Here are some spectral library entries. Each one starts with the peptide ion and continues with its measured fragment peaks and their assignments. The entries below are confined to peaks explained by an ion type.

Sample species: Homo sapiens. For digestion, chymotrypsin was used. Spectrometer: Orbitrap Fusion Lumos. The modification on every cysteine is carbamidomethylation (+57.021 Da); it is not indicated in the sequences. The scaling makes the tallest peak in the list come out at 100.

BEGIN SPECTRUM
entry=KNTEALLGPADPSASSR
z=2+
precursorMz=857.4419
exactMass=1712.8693
175.12/4 y1+
226.12/4 b2-NH3+
243.15/6 b2+
344.19/3 b3+
416.18/4 NTEA internal
456.20/4 b4-NH3+
544.27/5 b5+
604.30/100 y6+
612.33/4 y13-H2O++
629.36/6 a6+
639.35/5 b6-H2O+
657.36/18 b6+
742.44/4 a7+
770.44/17 b7+
827.46/7 b8+
848.44/4 precursor-H2O++
848.92/7 precursor-NH3++
887.42/23 y9+
944.45/57 y10+
1057.54/33 y11+
1110.58/10 b11+
1170.62/15 y12+
1241.65/10 y13+
1471.74/6 y15+
END SPECTRUM
P(correct): 0.99